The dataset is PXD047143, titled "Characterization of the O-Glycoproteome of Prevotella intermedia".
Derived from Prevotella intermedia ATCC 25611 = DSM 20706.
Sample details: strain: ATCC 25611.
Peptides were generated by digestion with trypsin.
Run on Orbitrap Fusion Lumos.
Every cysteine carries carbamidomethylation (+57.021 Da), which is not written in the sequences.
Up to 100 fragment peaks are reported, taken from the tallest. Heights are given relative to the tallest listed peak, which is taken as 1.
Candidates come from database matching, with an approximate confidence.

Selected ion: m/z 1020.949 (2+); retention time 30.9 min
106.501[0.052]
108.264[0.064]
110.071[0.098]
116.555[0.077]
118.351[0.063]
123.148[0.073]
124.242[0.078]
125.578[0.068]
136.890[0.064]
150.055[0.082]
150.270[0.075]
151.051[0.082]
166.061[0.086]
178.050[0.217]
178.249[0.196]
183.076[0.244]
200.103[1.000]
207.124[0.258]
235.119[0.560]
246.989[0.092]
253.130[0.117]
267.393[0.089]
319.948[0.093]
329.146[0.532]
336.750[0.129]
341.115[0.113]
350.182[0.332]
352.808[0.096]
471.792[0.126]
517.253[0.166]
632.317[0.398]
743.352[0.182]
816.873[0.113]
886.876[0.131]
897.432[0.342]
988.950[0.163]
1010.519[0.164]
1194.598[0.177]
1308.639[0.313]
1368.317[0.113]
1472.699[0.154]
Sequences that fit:
1. AQEYYNMMLHQGGPAPHP 90%
Formula: C90H129N25O26S2; Calculated mass: 2039.8982 Da; Explained intensity: 52%; Bond coverage: 7 of 17; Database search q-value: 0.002; Precursor neutral mass: 2039.883 Da; Cleavage: one end was not made by the enzyme
Matched peaks: 253.130 y2 | 350.182 y3 | 632.317 y7 | 897.432 y9 | 1010.519 y10 | 200.103 b2 | 329.146 b3 | 235.119 y2-H2O | 743.352 y8-NH3 | 183.076 b2-NH3 | 110.071 immonium H